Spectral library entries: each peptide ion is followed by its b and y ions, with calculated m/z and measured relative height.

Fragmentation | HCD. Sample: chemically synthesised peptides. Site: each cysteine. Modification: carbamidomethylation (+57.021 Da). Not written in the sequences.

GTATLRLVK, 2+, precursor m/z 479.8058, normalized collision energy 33
mz=147.113 | rel=0.72 | annotation=y1
mz=159.076 | rel=0.33 | annotation=b2
mz=230.114 | rel=0.03 | annotation=b3
mz=246.181 | rel=0.09 | annotation=y2
mz=300.677 | rel=0.04 | annotation=b6++
mz=331.161 | rel=0.03 | annotation=b4
mz=357.219 | rel=0.03 | annotation=b7++
mz=359.265 | rel=0.03 | annotation=y3
mz=365.253 | rel=0.14 | annotation=y6++
mz=400.771 | rel=0.32 | annotation=y7++
mz=451.295 | rel=0.15 | annotation=y8++
mz=515.366 | rel=0.15 | annotation=y4
mz=600.346 | rel=0.21 | annotation=b6
mz=628.450 | rel=0.34 | annotation=y5
mz=713.430 | rel=0.38 | annotation=b7
mz=729.498 | rel=0.81 | annotation=y6
mz=800.535 | rel=1.00 | annotation=y7
mz=812.499 | rel=0.39 | annotation=b8

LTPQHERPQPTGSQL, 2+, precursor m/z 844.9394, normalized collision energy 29
mz=215.139 | rel=0.05 | annotation=b2
mz=260.160 | rel=0.02 | annotation=y2
mz=440.250 | rel=0.01 | annotation=b4
mz=577.309 | rel=0.02 | annotation=b5
mz=602.314 | rel=0.16 | annotation=y6
mz=625.318 | rel=0.06 | annotation=y11++
mz=643.336 | rel=0.02 | annotation=b11++
mz=671.847 | rel=0.01 | annotation=b12++
mz=689.347 | rel=0.02 | annotation=y12++
mz=706.352 | rel=0.04 | annotation=b6
mz=715.363 | rel=0.03 | annotation=b13++
mz=737.873 | rel=1.00 | annotation=y13++
mz=779.392 | rel=0.08 | annotation=b14++
mz=788.397 | rel=0.12 | annotation=y14++
mz=827.426 | rel=0.11 | annotation=y8
mz=862.453 | rel=0.05 | annotation=b7
mz=983.527 | rel=0.07 | annotation=y9
mz=1087.564 | rel=0.07 | annotation=b9
mz=1112.569 | rel=0.07 | annotation=y10
mz=1249.628 | rel=0.12 | annotation=y11
mz=1377.687 | rel=0.02 | annotation=y12
mz=1474.740 | rel=0.09 | annotation=y13

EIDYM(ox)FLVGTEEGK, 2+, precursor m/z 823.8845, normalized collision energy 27
mz=147.113 | rel=0.03 | annotation=y1
mz=204.134 | rel=0.14 | annotation=y2
mz=243.134 | rel=0.09 | annotation=b2
mz=333.177 | rel=0.09 | annotation=y3
mz=358.161 | rel=0.11 | annotation=b3
mz=462.219 | rel=0.11 | annotation=y4
mz=521.224 | rel=0.04 | annotation=b4
mz=563.267 | rel=0.10 | annotation=y5
mz=563.776 | rel=0.05 | annotation=y10++
mz=620.289 | rel=1.00 | annotation=y6
mz=645.308 | rel=0.05 | annotation=y11++
mz=668.260 | rel=0.06 | annotation=b5
mz=702.821 | rel=0.02 | annotation=y12++
mz=719.357 | rel=0.57 | annotation=y7
mz=759.363 | rel=0.01 | annotation=y13++
mz=815.328 | rel=0.09 | annotation=b6
mz=832.441 | rel=0.42 | annotation=y8
mz=928.412 | rel=0.05 | annotation=b7
mz=979.509 | rel=0.58 | annotation=y9
mz=1027.480 | rel=0.06 | annotation=b8
mz=1126.545 | rel=0.27 | annotation=y10
mz=1289.608 | rel=0.09 | annotation=y11
mz=1404.635 | rel=0.24 | annotation=y12

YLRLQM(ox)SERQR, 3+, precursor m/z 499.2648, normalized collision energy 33
mz=175.119 | rel=1.00 | annotation=y1
mz=230.143 | rel=1.00 | annotation=y3++
mz=294.664 | rel=0.33 | annotation=y4++
mz=433.256 | rel=0.33 | annotation=b3
mz=532.269 | rel=0.33 | annotation=y8++
mz=674.398 | rel=0.33 | annotation=b5

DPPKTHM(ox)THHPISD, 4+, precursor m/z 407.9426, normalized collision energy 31
mz=213.087 | rel=0.09 | annotation=b2
mz=221.077 | rel=0.01 | annotation=y2
mz=284.640 | rel=1.00 | annotation=y5++
mz=353.169 | rel=0.09 | annotation=y6++
mz=397.845 | rel=0.02 | annotation=y10+++
mz=403.693 | rel=0.05 | annotation=y7++
mz=431.214 | rel=0.05 | annotation=y4
mz=440.544 | rel=0.08 | annotation=y11+++
mz=472.894 | rel=0.79 | annotation=y12+++
mz=477.211 | rel=0.04 | annotation=y8++
mz=505.245 | rel=0.11 | annotation=y13+++
mz=545.740 | rel=0.09 | annotation=y9++
mz=568.273 | rel=0.58 | annotation=y5
mz=596.264 | rel=0.31 | annotation=y10++
mz=660.312 | rel=0.10 | annotation=y11++
mz=705.331 | rel=0.05 | annotation=y6
mz=708.838 | rel=0.02 | annotation=y12++
mz=806.379 | rel=0.02 | annotation=y7
mz=953.415 | rel=0.02 | annotation=y8

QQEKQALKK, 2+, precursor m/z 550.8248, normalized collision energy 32
mz=147.113 | rel=1.00 | annotation=y1
mz=257.124 | rel=0.17 | annotation=b2
mz=275.208 | rel=0.73 | annotation=y2
mz=358.245 | rel=0.09 | annotation=y6++
mz=386.167 | rel=0.06 | annotation=b3
mz=388.292 | rel=0.20 | annotation=y3
mz=459.329 | rel=0.33 | annotation=y4
mz=477.772 | rel=0.24 | annotation=b8++
mz=486.795 | rel=0.06 | annotation=y8++
mz=514.262 | rel=0.08 | annotation=b4
mz=587.388 | rel=0.35 | annotation=y5
mz=715.482 | rel=0.37 | annotation=y6
mz=844.525 | rel=0.70 | annotation=y7
mz=954.537 | rel=0.20 | annotation=b8
mz=972.584 | rel=0.13 | annotation=y8

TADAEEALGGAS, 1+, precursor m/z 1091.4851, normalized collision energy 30
mz=173.092 | rel=0.18 | annotation=b2
mz=288.119 | rel=0.52 | annotation=b3
mz=291.130 | rel=0.13 | annotation=y4
mz=359.156 | rel=0.48 | annotation=b4
mz=404.214 | rel=0.18 | annotation=y5
mz=488.199 | rel=0.51 | annotation=b5
mz=617.241 | rel=0.59 | annotation=b6
mz=688.278 | rel=1.00 | annotation=b7
mz=801.362 | rel=0.35 | annotation=b8

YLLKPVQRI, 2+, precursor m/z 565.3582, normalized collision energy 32
mz=277.155 | rel=0.36 | annotation=b2
mz=306.695 | rel=0.04 | annotation=y5++
mz=370.742 | rel=0.10 | annotation=y6++
mz=390.239 | rel=0.04 | annotation=b3
mz=416.262 | rel=0.02 | annotation=y3
mz=427.285 | rel=0.04 | annotation=y7++
mz=483.827 | rel=0.05 | annotation=y8++
mz=499.811 | rel=0.01 | annotation=b8++
mz=515.330 | rel=0.02 | annotation=y4
mz=612.383 | rel=1.00 | annotation=y5
mz=740.478 | rel=0.26 | annotation=y6
mz=853.562 | rel=0.29 | annotation=y7
mz=966.646 | rel=0.01 | annotation=y8

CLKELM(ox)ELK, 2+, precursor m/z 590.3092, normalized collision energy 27
mz=147.113 | rel=0.67 | annotation=y1
mz=260.197 | rel=0.76 | annotation=y2
mz=274.122 | rel=0.46 | annotation=b2
mz=453.752 | rel=0.30 | annotation=y7++
mz=460.714 | rel=0.38 | annotation=b7++
mz=517.256 | rel=0.26 | annotation=b8++
mz=531.260 | rel=0.21 | annotation=b4
mz=644.344 | rel=0.21 | annotation=b5
mz=778.401 | rel=0.48 | annotation=y6
mz=906.496 | rel=1.00 | annotation=y7
mz=920.422 | rel=0.47 | annotation=b7
mz=1033.506 | rel=0.40 | annotation=b8

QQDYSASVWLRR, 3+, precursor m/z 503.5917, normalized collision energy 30
mz=175.119 | rel=0.10 | annotation=y1
mz=257.124 | rel=0.02 | annotation=b2
mz=315.695 | rel=0.04 | annotation=y4++
mz=365.230 | rel=0.03 | annotation=y5++
mz=408.746 | rel=0.12 | annotation=y6++
mz=444.264 | rel=0.29 | annotation=y7++
mz=487.780 | rel=1.00 | annotation=y8++
mz=569.312 | rel=0.57 | annotation=y9++
mz=626.825 | rel=0.94 | annotation=y10++
mz=630.383 | rel=0.03 | annotation=y4
mz=667.828 | rel=0.02 | annotation=b11++
mz=690.855 | rel=0.09 | annotation=y11++

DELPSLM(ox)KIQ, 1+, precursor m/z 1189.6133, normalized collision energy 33
mz=147.076 | rel=0.16 | annotation=y1
mz=245.077 | rel=0.57 | annotation=b2
mz=260.160 | rel=0.20 | annotation=y2
mz=358.161 | rel=0.58 | annotation=b3
mz=388.255 | rel=1.00 | annotation=y3
mz=455.214 | rel=0.15 | annotation=b4
mz=535.291 | rel=0.50 | annotation=y4
mz=542.246 | rel=0.27 | annotation=b5
mz=648.375 | rel=0.16 | annotation=y5
mz=655.330 | rel=0.33 | annotation=b6
mz=802.365 | rel=0.22 | annotation=b7
mz=832.460 | rel=0.83 | annotation=y7
mz=930.460 | rel=0.08 | annotation=b8
mz=945.544 | rel=0.16 | annotation=y8
mz=1043.544 | rel=0.47 | annotation=b9

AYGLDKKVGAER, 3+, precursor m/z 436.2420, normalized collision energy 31
mz=175.119 | rel=0.10 | annotation=y1
mz=235.108 | rel=0.08 | annotation=b2
mz=292.129 | rel=0.04 | annotation=b3
mz=304.162 | rel=0.01 | annotation=y2
mz=330.195 | rel=0.02 | annotation=y6++
mz=375.199 | rel=0.02 | annotation=y3
mz=394.243 | rel=0.18 | annotation=y7++
mz=432.220 | rel=0.26 | annotation=y4
mz=451.756 | rel=0.12 | annotation=y8++
mz=508.298 | rel=0.07 | annotation=y9++
mz=531.289 | rel=0.29 | annotation=y5
mz=536.809 | rel=1.00 | annotation=y10++
mz=618.341 | rel=0.25 | annotation=y11++
mz=659.383 | rel=0.20 | annotation=y6
mz=787.478 | rel=0.03 | annotation=y7
mz=902.505 | rel=0.04 | annotation=y8